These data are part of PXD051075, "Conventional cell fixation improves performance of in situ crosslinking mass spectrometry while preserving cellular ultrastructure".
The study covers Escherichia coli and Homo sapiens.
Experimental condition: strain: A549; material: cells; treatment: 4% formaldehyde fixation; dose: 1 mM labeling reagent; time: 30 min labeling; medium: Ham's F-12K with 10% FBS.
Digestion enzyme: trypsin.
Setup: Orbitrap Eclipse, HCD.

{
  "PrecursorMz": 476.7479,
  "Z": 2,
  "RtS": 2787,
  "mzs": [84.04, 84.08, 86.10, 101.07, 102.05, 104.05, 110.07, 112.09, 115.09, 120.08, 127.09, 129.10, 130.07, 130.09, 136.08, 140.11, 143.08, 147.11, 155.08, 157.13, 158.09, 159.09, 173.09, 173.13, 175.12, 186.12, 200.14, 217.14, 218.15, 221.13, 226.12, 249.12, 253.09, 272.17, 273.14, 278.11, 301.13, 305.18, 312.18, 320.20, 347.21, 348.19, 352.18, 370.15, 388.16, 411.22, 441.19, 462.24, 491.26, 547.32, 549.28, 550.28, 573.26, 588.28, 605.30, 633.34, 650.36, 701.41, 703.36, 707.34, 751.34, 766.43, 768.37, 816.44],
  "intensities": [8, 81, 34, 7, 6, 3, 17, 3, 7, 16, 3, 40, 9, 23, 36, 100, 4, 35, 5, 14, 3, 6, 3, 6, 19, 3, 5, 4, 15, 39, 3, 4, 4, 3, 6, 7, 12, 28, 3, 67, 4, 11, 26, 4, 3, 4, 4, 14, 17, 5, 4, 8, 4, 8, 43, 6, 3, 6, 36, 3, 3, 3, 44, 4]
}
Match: K[Propionyl]YNWSAK
Conf.: 0.90
Other candidates: none in contention
PTMs: propionylation on K1 | Calculated mass: 951.4814 Da | Mass error: -0.2 ppm | Matched intensity: 52% | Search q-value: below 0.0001 | From protein: Large ribosomal subunit protein eL37 (RPL37, P61927) | Taxon: Homo sapiens | Neutral mass: 951.481 Da | Residues whose order the peaks leave open: none
Fragment annotation: imm. K-NH3 84.08, y1-H2O 129.10, y1-NH3 130.09, imm. Y 136.08, y1 147.11, a1 157.13, imm. W 159.09, y2-H2O 200.14, y2 218.15, y3 305.18, a2 320.20, b2 348.19, int NWS-H2O 370.15, int NWS 388.16, b3 462.24, y4 491.26, y5-NH3 588.28, y5 605.30, y6-NH3 751.34, y6 768.37